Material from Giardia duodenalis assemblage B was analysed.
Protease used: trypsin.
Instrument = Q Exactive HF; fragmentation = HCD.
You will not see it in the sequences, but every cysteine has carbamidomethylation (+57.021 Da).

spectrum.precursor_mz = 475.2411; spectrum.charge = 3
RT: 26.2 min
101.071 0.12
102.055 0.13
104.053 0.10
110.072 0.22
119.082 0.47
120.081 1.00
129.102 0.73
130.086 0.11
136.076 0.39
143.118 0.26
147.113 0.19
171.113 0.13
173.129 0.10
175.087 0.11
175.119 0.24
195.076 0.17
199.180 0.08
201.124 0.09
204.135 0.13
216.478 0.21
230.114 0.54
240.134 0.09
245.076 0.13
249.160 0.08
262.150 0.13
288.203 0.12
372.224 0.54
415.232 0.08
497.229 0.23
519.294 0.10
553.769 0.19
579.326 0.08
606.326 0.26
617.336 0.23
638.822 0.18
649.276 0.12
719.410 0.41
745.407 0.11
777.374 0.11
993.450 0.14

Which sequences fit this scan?
1) FGILSEKEEESR: 99%

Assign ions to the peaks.
E immonium: 102.055
F immonium: 120.081
y1: 175.119
y2: 262.150
y8^2: 497.229
y9^2: 553.769
y11^2: 638.822
y5: 649.276
y6: 777.374
y8: 993.450

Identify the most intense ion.
mz=120.081; ion=F immonium; description=the immonium ion of phenylalanine

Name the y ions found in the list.
y1, y2, y5, y6, y8, y9 and y11.

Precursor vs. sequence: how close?
Calculated m/z: 475.2403; error: +1.7 ppm.

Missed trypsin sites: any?
Yes, 1; the enzyme did not cut after K7.